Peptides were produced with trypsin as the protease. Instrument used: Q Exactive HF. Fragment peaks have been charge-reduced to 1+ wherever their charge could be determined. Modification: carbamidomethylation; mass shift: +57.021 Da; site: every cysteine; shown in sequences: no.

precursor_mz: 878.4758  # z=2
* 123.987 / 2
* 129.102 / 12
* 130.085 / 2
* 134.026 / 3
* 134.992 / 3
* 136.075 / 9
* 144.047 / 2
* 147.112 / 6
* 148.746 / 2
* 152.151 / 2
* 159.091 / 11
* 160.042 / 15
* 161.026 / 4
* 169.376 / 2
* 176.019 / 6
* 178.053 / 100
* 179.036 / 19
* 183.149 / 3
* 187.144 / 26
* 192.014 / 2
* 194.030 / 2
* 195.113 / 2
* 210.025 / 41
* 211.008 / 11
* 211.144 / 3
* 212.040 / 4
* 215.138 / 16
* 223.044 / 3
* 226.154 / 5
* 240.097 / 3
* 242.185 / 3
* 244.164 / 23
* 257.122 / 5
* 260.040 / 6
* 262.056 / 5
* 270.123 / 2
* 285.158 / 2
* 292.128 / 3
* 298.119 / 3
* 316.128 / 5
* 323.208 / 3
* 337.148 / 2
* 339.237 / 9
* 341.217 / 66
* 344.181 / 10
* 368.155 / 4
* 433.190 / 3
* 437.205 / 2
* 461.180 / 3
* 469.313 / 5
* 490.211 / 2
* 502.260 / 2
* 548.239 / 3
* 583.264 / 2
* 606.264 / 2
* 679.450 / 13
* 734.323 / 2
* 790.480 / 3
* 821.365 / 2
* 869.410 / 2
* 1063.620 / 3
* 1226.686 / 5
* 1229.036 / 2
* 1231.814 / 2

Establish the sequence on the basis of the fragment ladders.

Charge 2+ and m/z 878.4758 put the neutral mass of the precursor at 1754.937 Da.

y ladder from the C-terminus, baseline water + proton = 19.018:
y1 147.112: +128.094 = K
y2 244.164: +97.052 = P
y3 341.217: +97.053 = P
y4 469.313: +128.096 = K
y6 679.450: +210.137 = a gap that could be L/I + P
y? 1063.620: +384.170 = an unread stretch
y? 1226.686: +163.066 = Y
From the final y ion to the full peptide (MH+): 529.26 = an unread stretch

b series, N-terminal end first, starting from the mass of a proton (1.007):
b2 215.138: +214.131 = a gap that could be L/I + T
b3 344.181: +129.043 = E

Given the precursor mass, the b ion at 344.181 and the y ion at 1226.686 break bonds that are 186.08 apart: W

Combined: [214.131 Da]EWY[384.170 Da][210.137 Da]KPPK. These steps give only the mass of each gap.

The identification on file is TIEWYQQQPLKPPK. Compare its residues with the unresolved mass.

The gap of 214.131 is TI, calculated 214.132.
The gap of 384.170 is QQQ, calculated 384.176.
The gap of 210.137 is PL, calculated 210.137.
Its calculated mass is 1754.936 Da, and the precursor gives 1754.937.

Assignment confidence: near certain
Identified fragments:
mz,ion
129.102,y1-H2O+
130.085,y1-NH3+
136.075,Imm-Y
147.112,y1+
159.091,Imm-W
187.144,a2+
215.138,b2+
226.154,y2-H2O+
244.164,y2+
323.208,y3-H2O+
339.237,int. PLK
341.217,y3+
344.181,b3+
469.313,y4+
606.264,int. WYQQ
679.450,y6+
790.480,y7-NH3+
1063.620,y9+
1226.686,y10+